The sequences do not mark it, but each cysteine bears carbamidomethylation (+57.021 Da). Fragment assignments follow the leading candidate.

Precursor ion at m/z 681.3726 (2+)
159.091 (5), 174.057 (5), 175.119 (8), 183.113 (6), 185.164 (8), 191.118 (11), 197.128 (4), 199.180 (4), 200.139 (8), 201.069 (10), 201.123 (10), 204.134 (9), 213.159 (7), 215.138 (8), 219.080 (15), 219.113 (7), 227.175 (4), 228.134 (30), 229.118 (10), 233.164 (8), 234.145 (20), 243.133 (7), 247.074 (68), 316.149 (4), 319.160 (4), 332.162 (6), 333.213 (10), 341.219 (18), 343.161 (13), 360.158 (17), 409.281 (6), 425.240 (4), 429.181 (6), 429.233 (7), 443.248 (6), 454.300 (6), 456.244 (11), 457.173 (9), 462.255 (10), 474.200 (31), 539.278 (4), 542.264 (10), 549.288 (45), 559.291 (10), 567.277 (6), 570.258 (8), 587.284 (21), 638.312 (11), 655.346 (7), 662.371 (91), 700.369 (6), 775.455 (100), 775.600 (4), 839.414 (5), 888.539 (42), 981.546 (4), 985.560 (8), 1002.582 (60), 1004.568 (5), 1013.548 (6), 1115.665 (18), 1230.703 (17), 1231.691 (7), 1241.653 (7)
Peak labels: 234.145 y2 +SK; 333.213 y3 +V; 462.255 y4 +E; 549.288 y5 +S; 662.371 y6 +I; 775.455 y7 +I; 888.539 y8 +L; 1002.582 y9 +N; 1115.665 y10 +I; 1230.703 y11 +D; 247.074 b2 +MD; 360.158 b3 +I; 474.200 b4 +N; 587.284 b5 +L; 700.369 b6 +I; 985.560 y9-NH3; 457.173 b4-NH3; 570.258 b5-NH3; 219.080 a2; 332.162 a3; 559.291 a5; 183.113 int(IS-H2O); 199.180 int(LI-CO); 200.139 int(IN-CO); 201.123 int(IS); 227.175 int(LI); 228.134 int(IN); 229.118 int(DI); 316.149 int(SEV); 341.219 int(INL); 343.161 int(DIN); 429.233 int(ISEV); 443.248 int(IISE); 454.300 int(INLI); 456.244 int(DINL)
Interpretation: MDINLIISEVSK [0.99]
Formula: C59H104N14O20S | Theoretical neutral mass: 1360.7272 Da | Precursor error: +2.5 ppm | Matched intensity: 79% | From protein: AAA+ ATPase domain-containing protein (aq_240, O66604) | Observed mass: 1360.731 Da | Residues the ladder does not order: S11-K12

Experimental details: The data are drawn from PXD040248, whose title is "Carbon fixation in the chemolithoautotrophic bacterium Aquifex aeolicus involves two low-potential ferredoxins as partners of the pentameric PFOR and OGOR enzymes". The sample was sourced from Aquifex aeolicus. Conditions of this sample: strain: VF5; material: cells; medium: SME mineral medium with H2/CO2 and thiosulfate; time: late exponential phase; extract: soluble fraction. Digestion: trypsin. Instrument used: Q Exactive. Fragmentation used: HCD.